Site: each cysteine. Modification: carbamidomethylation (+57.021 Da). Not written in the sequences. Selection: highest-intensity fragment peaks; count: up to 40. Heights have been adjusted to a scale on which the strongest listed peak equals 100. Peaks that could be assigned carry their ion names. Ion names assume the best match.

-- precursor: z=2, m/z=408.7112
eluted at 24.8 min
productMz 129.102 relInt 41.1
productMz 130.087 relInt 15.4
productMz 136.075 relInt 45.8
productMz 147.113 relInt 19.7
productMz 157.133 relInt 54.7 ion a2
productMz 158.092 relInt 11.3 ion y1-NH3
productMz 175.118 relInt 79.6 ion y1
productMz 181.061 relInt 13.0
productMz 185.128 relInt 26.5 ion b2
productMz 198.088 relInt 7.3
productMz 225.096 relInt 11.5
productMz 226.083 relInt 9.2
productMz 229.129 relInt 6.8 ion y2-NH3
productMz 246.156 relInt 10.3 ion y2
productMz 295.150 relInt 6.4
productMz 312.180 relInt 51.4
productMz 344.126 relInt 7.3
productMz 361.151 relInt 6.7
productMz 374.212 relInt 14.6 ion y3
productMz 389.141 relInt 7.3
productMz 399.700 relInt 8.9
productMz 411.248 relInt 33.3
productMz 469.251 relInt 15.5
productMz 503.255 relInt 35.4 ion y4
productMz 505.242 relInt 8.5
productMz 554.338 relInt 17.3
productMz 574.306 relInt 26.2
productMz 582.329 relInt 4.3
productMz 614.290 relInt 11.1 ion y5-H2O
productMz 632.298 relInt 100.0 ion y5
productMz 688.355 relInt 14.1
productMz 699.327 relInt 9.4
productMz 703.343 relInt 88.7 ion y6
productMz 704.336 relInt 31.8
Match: LAEEQAR, near certain, 99%
Modifications: none
Precursor mass error: -7.2 ppm
Intensity explained: 52%
Cleavages seen: 6 of 6
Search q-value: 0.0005
Source protein: H-caldesmon (Q99N97)
Taxon: Rattus norvegicus
Order not fixed by the main ion series: none

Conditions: The material is from Rattus norvegicus. Proteins were proteolysed with trypsin. Measured on Q Exactive.